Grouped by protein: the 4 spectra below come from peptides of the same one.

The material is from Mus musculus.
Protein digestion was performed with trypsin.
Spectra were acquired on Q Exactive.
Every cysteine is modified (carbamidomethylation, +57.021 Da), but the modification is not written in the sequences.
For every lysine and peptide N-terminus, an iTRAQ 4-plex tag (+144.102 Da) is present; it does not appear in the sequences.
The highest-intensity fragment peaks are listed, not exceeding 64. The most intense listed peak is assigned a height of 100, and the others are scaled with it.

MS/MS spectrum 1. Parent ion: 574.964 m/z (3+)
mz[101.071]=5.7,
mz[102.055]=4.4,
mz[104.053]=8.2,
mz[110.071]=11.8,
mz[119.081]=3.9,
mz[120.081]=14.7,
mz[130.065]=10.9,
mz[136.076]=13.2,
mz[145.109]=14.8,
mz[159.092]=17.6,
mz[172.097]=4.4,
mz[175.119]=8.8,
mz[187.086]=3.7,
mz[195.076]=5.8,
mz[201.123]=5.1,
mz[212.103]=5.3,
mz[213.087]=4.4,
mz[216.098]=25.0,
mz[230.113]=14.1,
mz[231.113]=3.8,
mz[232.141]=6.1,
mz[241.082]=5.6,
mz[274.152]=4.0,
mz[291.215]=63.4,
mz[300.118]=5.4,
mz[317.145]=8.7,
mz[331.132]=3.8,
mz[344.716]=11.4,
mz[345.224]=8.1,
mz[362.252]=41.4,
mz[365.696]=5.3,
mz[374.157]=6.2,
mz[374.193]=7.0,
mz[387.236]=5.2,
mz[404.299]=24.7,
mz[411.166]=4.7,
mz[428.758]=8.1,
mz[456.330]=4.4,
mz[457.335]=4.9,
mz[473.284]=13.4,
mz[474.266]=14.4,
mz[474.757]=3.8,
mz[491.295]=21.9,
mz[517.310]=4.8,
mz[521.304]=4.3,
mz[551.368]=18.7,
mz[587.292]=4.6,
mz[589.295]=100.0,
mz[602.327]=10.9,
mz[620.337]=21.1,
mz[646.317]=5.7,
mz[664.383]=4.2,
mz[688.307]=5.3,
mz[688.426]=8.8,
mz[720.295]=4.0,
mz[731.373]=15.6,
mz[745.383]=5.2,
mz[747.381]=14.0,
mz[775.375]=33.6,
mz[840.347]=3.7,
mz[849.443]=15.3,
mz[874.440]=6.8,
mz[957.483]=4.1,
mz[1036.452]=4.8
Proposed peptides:
1. SIEDWVTQEEAK (0.99)
Annotation:
101.07: immonium Q
102.06: immonium E
145.11: whole tag
159.09: immonium W
201.12: internal VT
212.10: internal TQ-H2O
230.11: internal TQ
232.14: b1
291.22: y1
345.22: b2
362.25: y2
365.70: y5-H2O(2+)
473.28: y3-H2O
474.27: b3
474.76: y7(2+)
491.30: y3
589.30: b4
602.33: y4-H2O
620.34: y4
731.37: y5-NH3
747.38: a5
775.38: b5
849.44: y6
874.44: b6
957.48: b7-H2O

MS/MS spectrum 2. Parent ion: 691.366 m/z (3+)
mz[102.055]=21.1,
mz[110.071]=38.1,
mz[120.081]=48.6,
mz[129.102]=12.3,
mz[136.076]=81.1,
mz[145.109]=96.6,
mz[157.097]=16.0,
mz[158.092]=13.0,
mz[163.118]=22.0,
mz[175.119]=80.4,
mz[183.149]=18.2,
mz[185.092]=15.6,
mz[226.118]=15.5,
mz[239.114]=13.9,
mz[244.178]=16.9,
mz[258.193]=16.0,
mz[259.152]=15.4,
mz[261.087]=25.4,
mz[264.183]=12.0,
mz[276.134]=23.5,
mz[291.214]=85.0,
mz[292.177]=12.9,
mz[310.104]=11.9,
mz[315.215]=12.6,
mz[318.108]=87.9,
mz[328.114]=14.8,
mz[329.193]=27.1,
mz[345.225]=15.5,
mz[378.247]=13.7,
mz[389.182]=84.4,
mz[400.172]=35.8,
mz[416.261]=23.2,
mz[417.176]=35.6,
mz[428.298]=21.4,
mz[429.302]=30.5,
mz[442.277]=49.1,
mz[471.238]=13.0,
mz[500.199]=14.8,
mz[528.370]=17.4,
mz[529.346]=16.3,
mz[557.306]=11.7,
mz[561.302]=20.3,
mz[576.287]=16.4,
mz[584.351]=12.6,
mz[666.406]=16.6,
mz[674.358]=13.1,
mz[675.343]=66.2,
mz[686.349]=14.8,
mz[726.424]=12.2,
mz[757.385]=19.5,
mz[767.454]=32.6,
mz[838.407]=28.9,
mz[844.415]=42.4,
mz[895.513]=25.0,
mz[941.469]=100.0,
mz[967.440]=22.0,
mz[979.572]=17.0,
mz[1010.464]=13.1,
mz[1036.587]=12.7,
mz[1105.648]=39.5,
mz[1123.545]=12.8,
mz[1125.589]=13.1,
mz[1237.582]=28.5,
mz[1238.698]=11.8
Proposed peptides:
1. ISSENYEPLQTHLAAVR (0.99)
Annotation:
102.06: immonium E
110.07: immonium H
136.08: immonium Y
145.11: whole tag
158.09: y1-NH3
175.12: y1
258.19: b1
345.23: b2
416.26: y4
529.35: y5
561.30: b4
666.41: y6
675.34: b5
767.45: y7
838.41: b6
895.51: y8
967.44: b7
1105.65: y10

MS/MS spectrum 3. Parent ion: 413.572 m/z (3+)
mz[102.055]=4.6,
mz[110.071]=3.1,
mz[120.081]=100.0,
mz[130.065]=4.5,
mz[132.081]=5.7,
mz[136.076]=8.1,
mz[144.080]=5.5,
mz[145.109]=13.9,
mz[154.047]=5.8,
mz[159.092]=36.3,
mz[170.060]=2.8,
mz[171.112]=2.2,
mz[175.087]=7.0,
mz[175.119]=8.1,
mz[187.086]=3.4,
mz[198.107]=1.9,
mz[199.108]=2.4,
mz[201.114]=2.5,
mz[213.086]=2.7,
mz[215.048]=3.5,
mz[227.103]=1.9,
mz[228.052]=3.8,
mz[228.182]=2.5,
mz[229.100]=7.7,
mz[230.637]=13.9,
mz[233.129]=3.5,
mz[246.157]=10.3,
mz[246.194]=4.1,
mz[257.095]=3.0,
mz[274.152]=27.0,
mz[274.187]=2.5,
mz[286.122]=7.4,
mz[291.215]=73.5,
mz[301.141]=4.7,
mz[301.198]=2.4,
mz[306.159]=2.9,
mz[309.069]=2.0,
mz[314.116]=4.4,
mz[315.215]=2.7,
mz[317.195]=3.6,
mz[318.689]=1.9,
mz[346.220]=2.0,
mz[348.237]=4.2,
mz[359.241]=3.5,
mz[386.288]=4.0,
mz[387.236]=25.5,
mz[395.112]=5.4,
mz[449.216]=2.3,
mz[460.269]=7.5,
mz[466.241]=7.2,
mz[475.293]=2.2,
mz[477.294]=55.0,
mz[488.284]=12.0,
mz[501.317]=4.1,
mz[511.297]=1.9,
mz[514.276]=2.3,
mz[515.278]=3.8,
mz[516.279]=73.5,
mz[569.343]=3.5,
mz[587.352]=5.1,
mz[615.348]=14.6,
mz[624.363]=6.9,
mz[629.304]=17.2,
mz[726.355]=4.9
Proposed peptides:
1. ELEVFWK (0.99)
Annotation:
102.06: immonium E
120.08: immonium F
145.11: whole tag
159.09: immonium W
230.64: y2-NH3(2+)
246.16: a1
274.15: b1
274.19: y1-NH3
291.22: y1
359.24: a2
387.24: b2
460.27: y2-NH3
477.29: y2
488.28: a3
516.28: b3
587.35: a4
615.35: b4
624.36: y3

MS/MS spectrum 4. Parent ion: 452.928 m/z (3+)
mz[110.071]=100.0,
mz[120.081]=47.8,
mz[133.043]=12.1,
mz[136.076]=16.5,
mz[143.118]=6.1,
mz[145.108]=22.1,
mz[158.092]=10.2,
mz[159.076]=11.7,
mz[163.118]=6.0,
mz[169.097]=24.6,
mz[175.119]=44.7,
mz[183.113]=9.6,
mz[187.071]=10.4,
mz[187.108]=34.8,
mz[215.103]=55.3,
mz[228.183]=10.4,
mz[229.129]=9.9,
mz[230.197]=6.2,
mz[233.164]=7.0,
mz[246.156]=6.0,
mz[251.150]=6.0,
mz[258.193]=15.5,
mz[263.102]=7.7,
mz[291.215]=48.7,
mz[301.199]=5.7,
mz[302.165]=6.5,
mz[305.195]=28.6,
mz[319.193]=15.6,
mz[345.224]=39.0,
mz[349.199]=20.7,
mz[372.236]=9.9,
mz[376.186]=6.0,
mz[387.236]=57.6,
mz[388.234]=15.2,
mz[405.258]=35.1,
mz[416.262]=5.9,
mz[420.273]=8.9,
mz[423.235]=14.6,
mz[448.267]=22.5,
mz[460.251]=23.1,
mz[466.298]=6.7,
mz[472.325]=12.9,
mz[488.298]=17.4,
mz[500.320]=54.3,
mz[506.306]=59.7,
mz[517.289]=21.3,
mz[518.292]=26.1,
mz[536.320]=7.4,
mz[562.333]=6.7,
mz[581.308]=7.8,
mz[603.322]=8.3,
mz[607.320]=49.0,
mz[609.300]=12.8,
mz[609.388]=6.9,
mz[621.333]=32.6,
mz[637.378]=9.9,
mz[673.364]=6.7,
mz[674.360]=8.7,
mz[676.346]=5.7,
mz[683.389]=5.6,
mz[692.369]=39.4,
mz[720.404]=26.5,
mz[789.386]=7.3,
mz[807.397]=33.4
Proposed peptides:
1. LEIHLFDVAR (0.99)
Annotation:
110.07: immonium H
120.08: immonium F
145.11: whole tag
158.09: y1-NH3
175.12: y1
187.11: internal DV-CO
215.10: internal DV
229.13: y2-NH3
230.20: a1
246.16: y2
251.15: internal IH
258.19: b1
263.10: internal FD
319.19: b4(2+)
345.22: y3
376.19: internal LFD
387.24: b2
460.25: y4
472.33: a3
500.32: b3
607.32: y5
609.39: a4
637.38: b4
720.40: y6

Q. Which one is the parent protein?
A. Sperm-associated antigen 17 (Spag17, Q5S003).